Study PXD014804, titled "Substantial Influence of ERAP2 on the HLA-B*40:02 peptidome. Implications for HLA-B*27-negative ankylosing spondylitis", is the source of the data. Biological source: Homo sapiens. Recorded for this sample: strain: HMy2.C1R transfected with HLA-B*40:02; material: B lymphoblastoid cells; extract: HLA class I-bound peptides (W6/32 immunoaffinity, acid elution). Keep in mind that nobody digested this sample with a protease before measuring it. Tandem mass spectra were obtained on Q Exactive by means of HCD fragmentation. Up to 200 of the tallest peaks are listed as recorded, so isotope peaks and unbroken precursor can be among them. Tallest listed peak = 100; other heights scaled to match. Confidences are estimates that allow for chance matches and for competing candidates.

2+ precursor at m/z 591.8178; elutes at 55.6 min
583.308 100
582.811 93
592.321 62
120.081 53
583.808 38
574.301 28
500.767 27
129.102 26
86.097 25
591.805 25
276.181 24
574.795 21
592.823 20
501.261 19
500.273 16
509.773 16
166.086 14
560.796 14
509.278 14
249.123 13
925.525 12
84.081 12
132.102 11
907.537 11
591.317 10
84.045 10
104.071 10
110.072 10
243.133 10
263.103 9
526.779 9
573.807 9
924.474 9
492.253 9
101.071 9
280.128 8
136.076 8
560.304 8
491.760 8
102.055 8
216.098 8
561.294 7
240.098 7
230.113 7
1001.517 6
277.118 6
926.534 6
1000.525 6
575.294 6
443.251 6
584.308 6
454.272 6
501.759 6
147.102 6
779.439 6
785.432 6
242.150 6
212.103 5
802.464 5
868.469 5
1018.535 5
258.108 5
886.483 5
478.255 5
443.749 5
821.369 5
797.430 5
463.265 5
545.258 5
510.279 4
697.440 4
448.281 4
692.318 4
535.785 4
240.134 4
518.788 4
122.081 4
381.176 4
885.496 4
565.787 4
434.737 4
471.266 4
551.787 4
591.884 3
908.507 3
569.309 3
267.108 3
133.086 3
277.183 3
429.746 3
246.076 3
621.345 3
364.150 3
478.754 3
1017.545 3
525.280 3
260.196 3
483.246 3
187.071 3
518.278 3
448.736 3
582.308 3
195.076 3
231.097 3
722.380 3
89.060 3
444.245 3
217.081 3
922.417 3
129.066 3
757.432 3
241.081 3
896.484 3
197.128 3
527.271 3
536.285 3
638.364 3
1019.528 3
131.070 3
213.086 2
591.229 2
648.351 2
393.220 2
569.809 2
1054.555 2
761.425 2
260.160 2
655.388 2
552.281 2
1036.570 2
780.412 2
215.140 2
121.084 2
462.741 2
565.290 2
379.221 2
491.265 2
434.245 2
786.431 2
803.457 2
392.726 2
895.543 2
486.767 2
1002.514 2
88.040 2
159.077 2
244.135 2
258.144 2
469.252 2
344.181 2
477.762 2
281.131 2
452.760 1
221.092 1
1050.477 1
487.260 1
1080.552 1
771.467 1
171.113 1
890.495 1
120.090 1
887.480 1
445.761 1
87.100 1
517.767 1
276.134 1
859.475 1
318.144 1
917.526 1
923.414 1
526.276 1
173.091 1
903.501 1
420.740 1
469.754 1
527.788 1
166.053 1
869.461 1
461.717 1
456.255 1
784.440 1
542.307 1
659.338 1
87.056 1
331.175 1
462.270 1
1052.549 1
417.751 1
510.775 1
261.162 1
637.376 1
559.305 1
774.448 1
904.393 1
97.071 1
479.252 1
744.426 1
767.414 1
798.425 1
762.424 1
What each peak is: 166.086 = y1; 280.128 = y2; 381.176 = y3; 797.430 = y6; 925.525 = y7; 463.265 = y7++; 527.788 = y8++; 258.108 = b2; 542.307 = b4; 655.388 = b5; 802.464 = b6; 903.501 = b7; 1017.545 = b8; 509.278 = b8++; 263.103 = y2-NH3; 364.150 = y3-NH3; 908.507 = y7-NH3; 518.788 = y8-H2O++; 240.098 = b2-H2O; 241.081 = b2-NH3; 525.280 = b4-NH3; 637.376 = b5-H2O; 638.364 = b5-NH3; 784.440 = b6-H2O; 785.432 = b6-NH3; 392.726 = b6-H2O++; 393.220 = b6-NH3++; 885.496 = b7-H2O; 886.483 = b7-NH3; 443.251 = b7-H2O++; 1000.525 = b8-NH3; 500.273 = b8-H2O++; 500.767 = b8-NH3++; 101.071 = a1; 230.113 = a2; 582.811 = precursor-H2O++; 583.308 = precursor-NH3++; 216.098 = internal TN; 240.134 = internal EK-H2O; 249.123 = internal FT; 258.144 = internal EK; 84.045 = imm. E-H2O; 84.081 = imm. K-NH3; 86.097 = imm. L/I; 87.056 = imm. N; 102.055 = imm. E; 120.081 = imm. F; 87.100 = imm. L/I M+1; 121.084 = imm. F M+1; 281.131 = y2 M+1; 443.749 = b7-H2O++ M+1; 583.808 = precursor-NH3++ M+1; 584.308 = precursor-NH3++ M+2; 786.431 = b6-NH3 M+1; 887.480 = b7-NH3 M+1; 926.534 = y7 M+1
Potential peptides:
1) QEKRIFTNF (confidence 0.99)
Mods: none | Elemental formula: C54H83N15O15 | Calculated monoisotopic mass: 1181.6193 Da | Mass error: +1.5 ppm | Matched intensity: 47% | Cleavages seen: 8 of 8 | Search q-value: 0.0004 | Taxon: Homo sapiens | Observed mass: 1181.621 Da